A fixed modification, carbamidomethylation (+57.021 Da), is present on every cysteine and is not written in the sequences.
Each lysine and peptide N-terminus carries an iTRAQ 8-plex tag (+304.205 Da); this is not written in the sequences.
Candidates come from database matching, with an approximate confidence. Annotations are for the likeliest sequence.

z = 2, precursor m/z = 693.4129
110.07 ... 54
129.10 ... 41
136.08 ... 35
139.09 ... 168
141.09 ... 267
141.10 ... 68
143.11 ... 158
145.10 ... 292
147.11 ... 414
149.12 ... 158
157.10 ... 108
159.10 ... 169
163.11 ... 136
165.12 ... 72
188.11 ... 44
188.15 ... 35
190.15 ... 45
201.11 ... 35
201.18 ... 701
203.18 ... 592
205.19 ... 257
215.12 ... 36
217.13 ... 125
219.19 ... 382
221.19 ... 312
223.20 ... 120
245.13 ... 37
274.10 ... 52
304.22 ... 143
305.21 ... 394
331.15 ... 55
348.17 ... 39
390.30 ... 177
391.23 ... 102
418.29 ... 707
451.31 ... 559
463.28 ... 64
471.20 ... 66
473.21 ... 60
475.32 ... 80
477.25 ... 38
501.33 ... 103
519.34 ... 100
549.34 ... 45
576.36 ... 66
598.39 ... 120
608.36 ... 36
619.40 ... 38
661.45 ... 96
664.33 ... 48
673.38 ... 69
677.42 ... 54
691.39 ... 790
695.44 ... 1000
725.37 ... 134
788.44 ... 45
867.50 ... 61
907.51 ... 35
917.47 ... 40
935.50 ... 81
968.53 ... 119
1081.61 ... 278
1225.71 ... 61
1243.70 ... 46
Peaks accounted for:
451.31,y(1)
598.39,y(2)
695.44,y(3)
968.53,y(6)
418.29,b(1)
519.34,b(2)
576.36,b(3)
691.39,b(4)
788.44,b(5)
935.50,b(6)
677.42,y(3)-H2O
501.33,b(2)-H2O
673.38,b(4)-H2O
390.30,a(1)
907.51,a(6)
274.10,internal TGD
305.21,cleaved tag
Possible peptides:
  ITGDPFK [near certain]
Bonds covered: 6 of 6
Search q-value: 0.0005
Observed mass: 1384.811 Da

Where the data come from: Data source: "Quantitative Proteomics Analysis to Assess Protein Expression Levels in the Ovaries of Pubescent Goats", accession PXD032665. Sample from Capra hircus. Recorded for this sample: strain: Anhui white goat; material: ovary; itraq mix: prepubertal and pubertal ovaries. Proteins were proteolysed with trypsin. MS instrument: Q Exactive HF.